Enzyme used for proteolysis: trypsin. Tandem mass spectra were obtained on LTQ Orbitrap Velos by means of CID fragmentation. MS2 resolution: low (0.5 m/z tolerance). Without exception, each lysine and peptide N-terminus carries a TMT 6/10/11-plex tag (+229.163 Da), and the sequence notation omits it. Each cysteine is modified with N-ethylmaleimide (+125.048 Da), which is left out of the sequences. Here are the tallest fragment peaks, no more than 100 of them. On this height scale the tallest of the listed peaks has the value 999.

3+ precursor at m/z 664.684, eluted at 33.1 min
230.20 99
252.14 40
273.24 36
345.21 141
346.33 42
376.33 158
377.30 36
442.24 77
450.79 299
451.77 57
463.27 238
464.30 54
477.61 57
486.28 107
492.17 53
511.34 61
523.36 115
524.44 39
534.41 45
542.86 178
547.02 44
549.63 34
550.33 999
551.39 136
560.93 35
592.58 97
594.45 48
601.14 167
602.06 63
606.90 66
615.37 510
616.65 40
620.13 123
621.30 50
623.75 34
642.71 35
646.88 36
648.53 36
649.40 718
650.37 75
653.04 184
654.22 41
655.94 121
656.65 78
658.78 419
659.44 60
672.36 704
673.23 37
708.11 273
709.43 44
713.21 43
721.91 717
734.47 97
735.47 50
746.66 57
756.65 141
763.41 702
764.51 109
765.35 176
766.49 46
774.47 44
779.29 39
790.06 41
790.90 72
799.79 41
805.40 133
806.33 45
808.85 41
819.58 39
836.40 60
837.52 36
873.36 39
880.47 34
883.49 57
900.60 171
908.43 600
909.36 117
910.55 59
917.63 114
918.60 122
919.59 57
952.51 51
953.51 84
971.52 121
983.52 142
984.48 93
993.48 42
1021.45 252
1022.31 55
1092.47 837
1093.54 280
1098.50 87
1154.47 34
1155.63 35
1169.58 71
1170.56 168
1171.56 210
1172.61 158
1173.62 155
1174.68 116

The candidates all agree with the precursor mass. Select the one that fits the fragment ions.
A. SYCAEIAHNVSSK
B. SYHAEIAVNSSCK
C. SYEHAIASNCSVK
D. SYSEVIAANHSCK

The answer is SYCAEIAHNVSSK, option A. b and y ions matched: 23 for A, 6 for B, 7 for C and 8 for D.

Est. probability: 99%
Peak labels: y1 (376.33), y2 (463.27), y3 (550.33), y4 (649.40), y5 (763.41), y6 (900.60), y6++ (450.79), y7 (971.52), y7++ (486.28), y8++ (542.86), b4 (779.29), b5 (908.43), b6 (1021.45), b7 (1092.47), b8++ (615.37), b9++ (672.36), b10++ (721.91), b11++ (765.35), b12++ (808.85), y7-H2O (953.51), parent-H2O+++ (658.78), y1 13C (377.30), y2 13C (464.30), y3 13C (551.39), y4 13C (650.37), y5 13C (764.51), b5 13C (909.36), b6 13C (1022.31), b7 13C (1093.54)